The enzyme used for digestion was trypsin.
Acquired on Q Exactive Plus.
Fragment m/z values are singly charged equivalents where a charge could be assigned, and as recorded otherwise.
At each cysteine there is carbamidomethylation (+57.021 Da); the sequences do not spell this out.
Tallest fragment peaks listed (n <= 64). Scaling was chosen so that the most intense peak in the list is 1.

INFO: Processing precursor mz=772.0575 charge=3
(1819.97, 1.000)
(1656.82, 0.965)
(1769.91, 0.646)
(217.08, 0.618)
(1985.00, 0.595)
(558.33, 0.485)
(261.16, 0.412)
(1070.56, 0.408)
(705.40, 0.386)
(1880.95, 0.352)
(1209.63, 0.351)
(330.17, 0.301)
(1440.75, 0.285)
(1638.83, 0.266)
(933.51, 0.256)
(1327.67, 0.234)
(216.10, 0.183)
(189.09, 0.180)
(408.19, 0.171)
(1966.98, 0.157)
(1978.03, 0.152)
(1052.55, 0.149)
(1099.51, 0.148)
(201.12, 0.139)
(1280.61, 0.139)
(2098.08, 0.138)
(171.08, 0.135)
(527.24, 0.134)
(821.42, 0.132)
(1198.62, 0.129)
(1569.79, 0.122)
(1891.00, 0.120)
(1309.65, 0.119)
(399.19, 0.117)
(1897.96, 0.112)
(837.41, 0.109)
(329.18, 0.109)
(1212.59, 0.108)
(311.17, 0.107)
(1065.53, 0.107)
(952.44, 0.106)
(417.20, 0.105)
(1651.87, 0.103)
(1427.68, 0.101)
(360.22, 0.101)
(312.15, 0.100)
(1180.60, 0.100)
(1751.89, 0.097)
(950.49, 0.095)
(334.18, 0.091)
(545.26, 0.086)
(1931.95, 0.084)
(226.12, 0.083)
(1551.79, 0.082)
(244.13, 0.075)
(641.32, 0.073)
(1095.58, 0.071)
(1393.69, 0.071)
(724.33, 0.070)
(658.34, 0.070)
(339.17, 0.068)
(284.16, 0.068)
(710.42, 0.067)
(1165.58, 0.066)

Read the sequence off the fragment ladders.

The precursor m/z of 772.0575 at charge 3+ translates to a neutral mass of 2313.151 Da.

The y series goes from the C-terminus, and its starting value is water plus a proton (19.018):
y2 261.16: +242.14 = a mass that would fit E + L/I, or K + N
y3 360.22: +99.06 = V
y5 558.33: +198.11 = a mass that would fit P + T
y6 705.40: +147.07 = F
y8 933.51: +228.11 = a mass that would fit D + L/I, or E + V, or M + P
y9 1070.56: +137.05 = H
y10 1198.62: +128.06 = Q
y11 1327.67: +129.05 = E
y12 1440.75: +113.08 = L/I
y13 1569.79: +129.04 = E
y14 1656.82: +87.03 = S
y15 1769.91: +113.09 = L/I
y16 1897.96: +128.05 = Q
y17 1985.00: +87.04 = S
y18 2098.08: +113.08 = L/I
What is left from the last y ion to MH+: 216.08 = a mass that would fit D + T, or E + S

From a start of one proton (1.007), the b ions read from the N-terminal end:
b2 217.08: +216.07 = a mass that would fit D + T, or E + S
b3 330.17: +113.09 = L/I
b4 417.20: +87.03 = S
b5 545.26: +128.06 = Q
b6 658.34: +113.08 = L/I

Reading, N- to C-terminus: {216.07}LSQLSELEQH{228.11}F{198.11}V{242.14} (unresolved stretches are given as masses). L is written for L/I.

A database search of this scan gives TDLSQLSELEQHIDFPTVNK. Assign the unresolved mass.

The gap of 216.07 is TD, calculated 216.075.
The gap of 228.11 is ID, calculated 228.111.
The gap of 198.11 is PT, calculated 198.100.
The gap of 242.14 is NK, calculated 242.138.
Its calculated mass is 2313.149 Da, and the precursor gives 2313.151.

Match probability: 0.99
Interpreted peaks:
ion	m/z
y2	261.16
y3	360.22
y5	558.33
y6	705.40
y8	933.51
y9	1070.56
y10	1198.62
y11	1327.67
y12	1440.75
y13	1569.79
y14	1656.82
y15	1769.91
y16	1897.96
y17	1985.00
y18	2098.08
b2	217.08
b3	330.17
b4	417.20
b5	545.26
b6	658.34
y2-NH3	244.13
y9-H2O	1052.55
y10-H2O	1180.60
y11-H2O	1309.65
y13-H2O	1551.79
y14-H2O	1638.83
y15-H2O	1751.89
y16-NH3	1880.95
y17-H2O	1966.98
b3-H2O	312.15
b4-H2O	399.19
b6-NH3	641.32
b10-NH3	1099.51
a2	189.09
int LS	201.12
int SQ	216.10
int LSQ-H2O	311.17
int LSQ	329.18